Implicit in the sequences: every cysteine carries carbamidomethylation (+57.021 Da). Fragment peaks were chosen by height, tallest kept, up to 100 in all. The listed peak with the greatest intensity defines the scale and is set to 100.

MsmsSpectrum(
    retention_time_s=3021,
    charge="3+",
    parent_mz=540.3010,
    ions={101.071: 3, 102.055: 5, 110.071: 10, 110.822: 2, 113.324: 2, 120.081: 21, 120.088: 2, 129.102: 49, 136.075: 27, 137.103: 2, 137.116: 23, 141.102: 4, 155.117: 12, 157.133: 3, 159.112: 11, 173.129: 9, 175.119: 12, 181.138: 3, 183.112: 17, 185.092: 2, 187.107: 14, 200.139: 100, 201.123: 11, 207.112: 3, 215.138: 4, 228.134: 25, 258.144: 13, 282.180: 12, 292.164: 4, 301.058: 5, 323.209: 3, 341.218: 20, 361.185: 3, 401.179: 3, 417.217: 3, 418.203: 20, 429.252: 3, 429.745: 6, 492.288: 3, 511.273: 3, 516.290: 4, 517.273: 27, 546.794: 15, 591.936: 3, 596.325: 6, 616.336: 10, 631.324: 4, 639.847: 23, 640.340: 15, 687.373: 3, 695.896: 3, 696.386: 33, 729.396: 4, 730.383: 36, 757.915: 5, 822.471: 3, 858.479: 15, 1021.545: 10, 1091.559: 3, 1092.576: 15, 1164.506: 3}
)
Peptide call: NLLSVAYKNVVGGQ(deam)R
Estimated confidence: 0.99
Other possibilities: none
Modifications: deamidation on Q14
Formula: C71H119N21O22
Precursor error: -1.7 ppm
Cleavages seen: 12 of 14
Source protein: 14-3-3 protein sigma (SFN, P31947)
Protein positions: 42-56
Protein's organism: Homo sapiens
Order taken from the database: N1-L2, G13-Q14
Fragment matches: 200.139 a2 | 730.383 y7 | 696.386 y13++ | 517.273 y5 | 136.075 imm(Y) | 228.134 b2 | 639.847 y12++ | 418.203 y4 | 341.218 b3 | 183.112 internal-LS-H2O | 858.479 y8 | 1092.576 y10 | 546.794 y10++ | 187.107 internal-SV | 258.144 internal-SVA | 175.119 y1 | 159.112 internal-SV-CO | 201.123 internal-LS | 616.336 y6 | 1021.545 y9 | 173.129 internal-LS-CO | 596.325 y11++ | 429.745 y8++ | 292.164 internal-YK | 631.324 y12-NH3++ | 361.185 y3 | 687.373 y13-H2O++ | 511.273 y9++ | 401.179 y4-NH3 | 323.209 b3-H2O

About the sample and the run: The sample was obtained from Homo sapiens. Experimental condition: material: cell lysate; method: SILAC, Q Exactive; silac pair: MCF-10A vs MCF-7. Proteins were cut into peptides with trypsin. Fragmentation used: HCD.